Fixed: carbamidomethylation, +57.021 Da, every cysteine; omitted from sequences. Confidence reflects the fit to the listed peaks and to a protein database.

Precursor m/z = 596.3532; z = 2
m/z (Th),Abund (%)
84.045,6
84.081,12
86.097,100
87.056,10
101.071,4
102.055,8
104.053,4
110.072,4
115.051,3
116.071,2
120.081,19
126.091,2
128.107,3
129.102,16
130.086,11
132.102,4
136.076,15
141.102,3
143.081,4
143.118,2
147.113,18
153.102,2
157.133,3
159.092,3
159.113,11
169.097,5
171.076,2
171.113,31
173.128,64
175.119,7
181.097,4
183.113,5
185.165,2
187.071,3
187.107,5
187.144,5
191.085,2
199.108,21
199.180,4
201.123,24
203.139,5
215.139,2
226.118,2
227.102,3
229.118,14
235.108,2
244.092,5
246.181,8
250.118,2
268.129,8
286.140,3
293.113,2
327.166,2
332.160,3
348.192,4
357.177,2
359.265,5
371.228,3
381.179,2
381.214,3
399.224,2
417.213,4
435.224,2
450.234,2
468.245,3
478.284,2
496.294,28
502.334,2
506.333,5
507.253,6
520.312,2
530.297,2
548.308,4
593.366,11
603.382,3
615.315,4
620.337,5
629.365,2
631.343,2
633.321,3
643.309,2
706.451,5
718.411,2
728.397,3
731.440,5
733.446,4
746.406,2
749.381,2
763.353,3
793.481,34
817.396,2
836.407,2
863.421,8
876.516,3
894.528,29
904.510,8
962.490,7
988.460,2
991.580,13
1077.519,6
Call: SLPTSLSFLVK
Confidence: 99%
Competing matches: n/a
Calculated mass: 1190.6911 Da; Precursor error: +0.6 ppm; Bonds covered: 9 of 10; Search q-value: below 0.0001; Observed mass: 1190.692 Da; Order not fixed by the main ion series: S1-L2
Labelled peaks: 84.081 Imm-K-NH3, 86.097 Imm-L/I, 120.081 Imm-F, 129.102 y(1)-H2O+, 130.086 y(1)-NH3+, 147.113 y(1)+, 171.113 internal PT-CO, 173.128 a(2)+, 181.097 internal PT-H2O, 183.113 b(2)-H2O+, 199.108 internal PT, 201.123 b(2)+, 235.108 internal SF, 246.181 y(2)+, 268.129 internal PTS-H2O, 286.140 internal PTS, 348.192 internal LSF, 359.265 y(3)+, 371.228 a(4)+, 381.214 b(4)-H2O+, 399.224 b(4)+, 435.224 internal SLSF, 468.245 b(5)-H2O+, 496.294 y(9)++, 506.333 y(4)+, 593.366 y(5)+, 633.321 internal PTSLSF, 706.451 y(6)+, 793.481 y(7)+, 876.516 y(8)-H2O+, 894.528 y(8)+, 991.580 y(9)+

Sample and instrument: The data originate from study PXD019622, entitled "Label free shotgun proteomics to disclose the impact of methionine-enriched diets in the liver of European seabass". The sample comes from Dicentrarchus labrax. Sample details: material: liver; time: 85 days of feeding. Protein digestion was performed with trypsin. The peptides were measured on Q Exactive.